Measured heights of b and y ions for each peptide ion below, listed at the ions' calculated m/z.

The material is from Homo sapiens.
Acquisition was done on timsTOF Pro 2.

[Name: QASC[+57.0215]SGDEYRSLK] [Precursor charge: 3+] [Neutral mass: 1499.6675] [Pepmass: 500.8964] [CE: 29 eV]
MZ Relative Ion
333.700 99.2 y5^2+
484.246 94.2 y8^2+
527.762 70.3 y9^2+
607.777 36.4 y10^2+
651.293 77.7 y11^2+
666.393 52.1 y5
677.788 95.0 b12^2+
686.812 70.3 y12^2+
967.484 100.0 y8
1054.516 76.9 y9

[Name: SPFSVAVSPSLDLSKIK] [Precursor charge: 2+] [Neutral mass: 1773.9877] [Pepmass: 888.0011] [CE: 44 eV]
MZ Relative Ion
332.160 52.3 b3
388.292 49.2 y3
518.261 35.9 b5
588.408 51.3 y5
589.298 55.9 b6
688.366 42.0 b7
703.435 22.0 y6
775.398 100.0 b8
872.451 51.3 b9
1000.604 44.1 y9
1072.567 56.9 b11
1087.636 60.0 y10
1186.704 45.1 y11
1257.741 35.9 y12
1356.810 14.4 y13
1443.842 25.6 y14
1590.910 37.9 y15

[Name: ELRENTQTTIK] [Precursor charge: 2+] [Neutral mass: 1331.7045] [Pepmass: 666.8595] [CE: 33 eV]
MZ Relative Ion
260.197 72.6 y2
361.245 94.9 y3
399.235 29.7 b3
462.292 24.6 y4
528.278 48.0 b4
590.351 52.6 y5
642.321 93.7 b5
743.368 43.4 b6
871.427 45.1 b7
934.484 35.4 y8
972.474 42.3 b8
1073.522 100.0 b9
1186.606 62.3 b10

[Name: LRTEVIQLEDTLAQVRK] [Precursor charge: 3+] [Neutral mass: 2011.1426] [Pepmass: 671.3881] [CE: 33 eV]
MZ Relative Ion
300.179 54.1 b5^2+
303.214 74.6 y2
402.282 64.3 y3
408.259 61.6 y7^2+
420.751 76.2 b7^2+
465.772 31.9 y8^2+
477.293 72.4 b8^2+
500.283 47.0 b4
530.293 74.6 y9^2+
530.341 58.9 y4
586.835 21.1 y10^2+
599.327 50.8 b10^2+
599.351 47.6 b5
601.378 70.8 y5
649.851 71.3 b11^2+
650.865 71.3 y11^2+
706.393 66.5 b12^2+
712.435 77.3 b6
714.462 100.0 y6
756.941 66.0 y13^2+
815.510 31.9 y7
821.462 94.0 y14^2+
840.494 90.3 b7
871.986 46.5 y15^2+
930.537 53.0 y8
933.526 34.1 b16^2+
953.578 26.0 b8
1059.579 40.6 y9
1082.620 29.2 b9
1172.663 19.5 y10
1197.647 28.1 b10
1298.695 12.4 b11

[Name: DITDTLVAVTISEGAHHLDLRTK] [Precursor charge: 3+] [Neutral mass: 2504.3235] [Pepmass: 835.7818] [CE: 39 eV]
MZ Relative Ion
517.346 44.3 y4
546.241 22.9 b5
574.320 32.9 y10^2+
659.325 29.3 b6
738.900 30.7 y13^2+
758.393 31.1 b7
789.423 27.1 y14^2+
812.415 18.2 b16^2+
838.958 41.1 y15^2+
874.476 100.0 y16^2+
924.010 29.6 y17^2+
980.552 39.6 y18^2+
1088.590 47.5 y20^2+
1139.114 25.4 y21^2+
1147.633 16.8 y10

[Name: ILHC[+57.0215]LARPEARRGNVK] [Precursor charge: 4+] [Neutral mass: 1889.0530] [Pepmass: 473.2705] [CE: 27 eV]
MZ Relative Ion
364.234 41.8 b3
400.746 78.8 y7^2+
417.246 100.0 y4
513.794 76.1 y9^2+
591.844 70.7 y10^2+
763.920 63.0 y13^2+
800.485 54.3 y7
1026.580 38.6 y9

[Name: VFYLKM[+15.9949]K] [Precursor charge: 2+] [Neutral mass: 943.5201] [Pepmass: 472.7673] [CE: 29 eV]
MZ Relative Ion
247.144 56.4 b2
294.148 31.5 y2
523.292 34.0 b4
535.327 22.4 y4
698.391 100.0 y5
845.459 10.4 y6

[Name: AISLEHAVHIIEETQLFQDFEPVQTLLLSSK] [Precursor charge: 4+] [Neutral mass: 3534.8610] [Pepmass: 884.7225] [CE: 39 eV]
MZ Relative Ion
321.177 37.7 y3
326.177 65.2 b6^2+
434.261 66.7 y4
543.332 21.7 y10^2+
547.345 83.3 y5
607.853 72.5 y11^2+
657.364 100.0 b12^2+
681.387 9.4 y12^2+
721.886 72.5 b13^2+
738.901 84.1 y13^2+
761.477 32.6 y7
772.409 97.1 b14^2+
802.930 88.4 y14^2+
836.439 55.8 b15^2+
889.535 39.8 y8
892.981 44.9 b16^2+
966.515 73.9 b17^2+
1030.544 94.9 b18^2+
1085.656 60.9 y10
1088.058 73.9 b19^2+
1161.592 15.9 b20^2+
1214.699 41.3 y11
1226.113 45.7 b21^2+
1361.767 30.4 y12
1476.794 37.7 y13

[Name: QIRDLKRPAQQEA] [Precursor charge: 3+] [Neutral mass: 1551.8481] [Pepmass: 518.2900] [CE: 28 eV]
MZ Relative Ion
455.783 100.0 b7^2+
513.278 55.4 b4
539.828 42.4 b9^2+
603.857 78.6 b10^2+
626.362 29.5 b5
667.886 91.1 b11^2+
732.408 42.0 b12^2+
754.457 21.9 b6
910.558 42.0 b7